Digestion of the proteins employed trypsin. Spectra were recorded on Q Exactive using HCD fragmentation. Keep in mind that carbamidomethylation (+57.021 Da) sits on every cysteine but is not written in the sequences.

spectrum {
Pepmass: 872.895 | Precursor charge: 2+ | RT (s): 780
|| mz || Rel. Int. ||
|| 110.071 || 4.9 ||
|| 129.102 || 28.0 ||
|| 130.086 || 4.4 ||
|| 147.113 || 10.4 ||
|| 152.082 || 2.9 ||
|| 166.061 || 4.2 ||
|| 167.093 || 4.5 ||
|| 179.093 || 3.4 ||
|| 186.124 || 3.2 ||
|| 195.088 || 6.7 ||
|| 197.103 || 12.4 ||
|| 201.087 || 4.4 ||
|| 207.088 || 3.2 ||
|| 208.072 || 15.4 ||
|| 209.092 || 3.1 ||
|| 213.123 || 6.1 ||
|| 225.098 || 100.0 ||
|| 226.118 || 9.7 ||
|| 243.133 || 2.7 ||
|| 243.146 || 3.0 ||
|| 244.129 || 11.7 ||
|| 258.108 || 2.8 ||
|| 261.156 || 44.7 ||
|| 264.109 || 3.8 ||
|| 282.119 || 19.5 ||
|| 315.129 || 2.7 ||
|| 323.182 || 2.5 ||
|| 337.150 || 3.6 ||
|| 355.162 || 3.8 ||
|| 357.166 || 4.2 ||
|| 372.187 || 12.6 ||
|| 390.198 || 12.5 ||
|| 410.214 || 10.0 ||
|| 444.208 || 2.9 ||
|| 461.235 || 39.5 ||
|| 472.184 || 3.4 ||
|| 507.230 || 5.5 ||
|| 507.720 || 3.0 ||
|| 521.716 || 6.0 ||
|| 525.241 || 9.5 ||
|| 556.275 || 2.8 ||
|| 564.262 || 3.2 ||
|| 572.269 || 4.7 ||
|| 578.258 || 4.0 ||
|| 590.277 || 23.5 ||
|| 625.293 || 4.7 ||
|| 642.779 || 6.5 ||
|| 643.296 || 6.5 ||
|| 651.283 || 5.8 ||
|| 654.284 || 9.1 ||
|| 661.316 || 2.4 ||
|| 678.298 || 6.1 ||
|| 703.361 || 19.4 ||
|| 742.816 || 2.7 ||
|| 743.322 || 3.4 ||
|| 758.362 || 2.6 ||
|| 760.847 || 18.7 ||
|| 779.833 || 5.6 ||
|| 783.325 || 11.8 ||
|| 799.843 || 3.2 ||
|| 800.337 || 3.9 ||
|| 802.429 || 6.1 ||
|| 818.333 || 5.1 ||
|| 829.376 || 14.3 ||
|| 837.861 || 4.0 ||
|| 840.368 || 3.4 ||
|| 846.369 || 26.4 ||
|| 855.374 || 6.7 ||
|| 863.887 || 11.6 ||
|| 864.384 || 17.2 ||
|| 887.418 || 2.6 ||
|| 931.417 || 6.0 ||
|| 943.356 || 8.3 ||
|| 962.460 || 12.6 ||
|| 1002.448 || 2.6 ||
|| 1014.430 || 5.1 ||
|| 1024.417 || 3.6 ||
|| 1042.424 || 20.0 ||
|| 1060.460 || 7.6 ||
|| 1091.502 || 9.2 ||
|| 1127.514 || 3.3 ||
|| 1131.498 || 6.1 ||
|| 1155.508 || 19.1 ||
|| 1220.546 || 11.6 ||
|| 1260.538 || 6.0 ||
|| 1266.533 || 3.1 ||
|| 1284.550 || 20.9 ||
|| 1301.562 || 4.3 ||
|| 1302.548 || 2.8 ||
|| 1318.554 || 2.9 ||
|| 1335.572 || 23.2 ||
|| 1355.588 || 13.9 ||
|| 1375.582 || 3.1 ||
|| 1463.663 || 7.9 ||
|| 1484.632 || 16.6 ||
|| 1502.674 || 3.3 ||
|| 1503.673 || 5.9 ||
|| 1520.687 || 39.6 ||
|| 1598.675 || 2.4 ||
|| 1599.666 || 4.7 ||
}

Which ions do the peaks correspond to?
immonium H	110.071
y1-H2O+	129.102
y1-NH3+	130.086
y1+	147.113
internal HG-CO	167.093
internal GK	186.124
internal HG	195.088
a2+	197.103
internal EA	201.087
b2-H2O+	207.088
b2+	225.098
internal LE	243.133
y2-H2O+	243.146
y2-NH3+	244.129
y2+	261.156
b3-H2O+	264.109
b3+	282.119
internal AEN	315.129
internal HGK	323.182
y3-H2O+	372.187
y3+	390.198
b4+	410.214
y4-NH3+	444.208
y4+	461.235
b8++	472.184
b5-H2O+	507.230
b9++	521.716
b5+	525.241
y5-H2O+	572.269
b10++	578.258
y5+	590.277
b11++	642.779
b6+	654.284
b12++	678.298
y6+	703.361
b13++	742.816
b13++ isotope	743.322
y13++	760.847
b7+	783.325
b14++	799.843
b14++ isotope	800.337
y7+	802.429
y14++	829.376
p-H2O++	863.887
p-NH3++	864.384
b8+	943.356
y8+	962.460
a9+	1014.430
b9-H2O+	1024.417
b9+	1042.424
y9+	1091.502
a10+	1127.514
b10+	1155.508
y10+	1220.546
b11-H2O+	1266.533
b11+	1284.550
y11-NH3+	1318.554
y11+	1335.572
b12+	1355.588
y12+	1463.663
b13+	1484.632
y13-H2O+	1502.674
y13-NH3+	1503.673
y13+	1520.687
b14+	1598.675
b14+ isotope	1599.666

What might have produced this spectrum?
SHGKDEECVLEAENK - firm, 99%

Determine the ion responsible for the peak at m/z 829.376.
The m/z 829.376 peak is y14++, meaning the last 14 residues (HGKDEECVLEAENK), charge 2+.